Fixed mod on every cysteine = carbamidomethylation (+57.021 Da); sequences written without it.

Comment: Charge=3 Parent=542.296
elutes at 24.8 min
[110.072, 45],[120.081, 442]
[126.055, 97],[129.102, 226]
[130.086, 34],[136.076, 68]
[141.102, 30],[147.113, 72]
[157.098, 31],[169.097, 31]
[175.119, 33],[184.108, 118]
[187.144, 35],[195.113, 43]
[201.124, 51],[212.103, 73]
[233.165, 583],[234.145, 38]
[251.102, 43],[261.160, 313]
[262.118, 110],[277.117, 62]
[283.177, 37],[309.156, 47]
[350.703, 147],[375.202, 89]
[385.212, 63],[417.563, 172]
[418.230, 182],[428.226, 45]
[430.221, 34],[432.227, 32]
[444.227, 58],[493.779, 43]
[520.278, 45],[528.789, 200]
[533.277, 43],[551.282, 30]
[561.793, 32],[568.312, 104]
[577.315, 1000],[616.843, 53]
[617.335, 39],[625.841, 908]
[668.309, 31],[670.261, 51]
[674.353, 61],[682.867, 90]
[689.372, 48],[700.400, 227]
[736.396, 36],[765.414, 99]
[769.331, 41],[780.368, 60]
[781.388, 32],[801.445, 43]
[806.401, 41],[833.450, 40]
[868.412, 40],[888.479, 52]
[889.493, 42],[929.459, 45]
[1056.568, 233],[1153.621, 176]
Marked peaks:
y1 +K	147.11
y2 +S	234.15
y4 +PS	418.23
y7 +PGK	700.40
y7²⁺	350.70
y8 +T	801.45
y9 +S	888.48
y11 +PA	1056.57
y11²⁺	528.79
y12 +P	1153.62
y12²⁺	577.32
y13²⁺ +P	625.84
y13³⁺	417.56
y14²⁺ +N	682.87
b2 +LF	261.16
b3 +N	375.20
y1-H2O	129.10
y1-NH3	130.09
y11-NH3²⁺	520.28
y12-H2O²⁺	568.31
y14-NH3²⁺	674.35
a2	233.17
internal PA-CO	141.10
internal PA	169.10
internal NP-CO	184.11
internal PP	195.11
internal NP	212.10
internal FN	262.12
internal PGK	283.18
internal NPP	309.16
internal PPPAST	551.28
immonium F	120.08
Sequence: LFNPPPASTPGKPSSK
Probability: 99%
Lower-ranked matches: none close
Chemical formula: C74H117N19O22
Monoisotopic mass: 1623.8621 Da
Share of listed intensity explained: 80%
Bond coverage: 10 of 15
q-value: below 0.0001
Organism: Mus musculus
Neutral mass: 1623.866 Da
Residues whose order the peaks leave open: L1-F2, P6-A7, P10-K12, P13-S14

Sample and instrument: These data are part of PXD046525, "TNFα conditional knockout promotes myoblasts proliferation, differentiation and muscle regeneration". The sample under study is from Mus musculus. Sample details: material: primary myoblasts; genotype: floxed control (Tnf flox); time: 2 days differentiation; extract: cytoplasmic protein fraction. Enzyme used for proteolysis: trypsin. For these measurements the instrument was Orbitrap Exploris 480 and fragmentation was done by HCD.